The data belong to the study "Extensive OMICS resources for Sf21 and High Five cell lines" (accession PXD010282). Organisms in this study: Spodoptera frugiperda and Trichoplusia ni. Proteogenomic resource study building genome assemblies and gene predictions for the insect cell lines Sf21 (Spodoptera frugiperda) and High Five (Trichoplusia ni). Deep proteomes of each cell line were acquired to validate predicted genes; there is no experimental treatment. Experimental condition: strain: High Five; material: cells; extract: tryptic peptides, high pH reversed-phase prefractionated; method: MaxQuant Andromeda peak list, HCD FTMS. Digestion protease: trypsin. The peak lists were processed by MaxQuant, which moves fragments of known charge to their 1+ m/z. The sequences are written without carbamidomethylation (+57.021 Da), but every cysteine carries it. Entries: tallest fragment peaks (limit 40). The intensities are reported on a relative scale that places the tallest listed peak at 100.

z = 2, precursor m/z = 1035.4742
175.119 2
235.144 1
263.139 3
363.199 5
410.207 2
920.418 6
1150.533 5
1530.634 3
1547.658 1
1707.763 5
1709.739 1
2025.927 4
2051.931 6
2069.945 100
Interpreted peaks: 175.119 -> y1+ +R | 363.199 -> y3+ +TS | 1150.533 -> y11+ | 1547.658 -> y14+ +PYD(+21.98) | 263.139 -> b2+ +YV | 410.207 -> b3+ +F | 920.418 -> b7+ | 1707.763 -> b15+ | 1530.634 -> y14-NH3+ | 235.144 -> a2+ | 2069.945 -> p+
Candidate: YVFLPYDNASVATEDTSR plus a sodium ion in place of a proton (+21.982 Da), site not determined (confidence 40%); or something else (confidence 60%)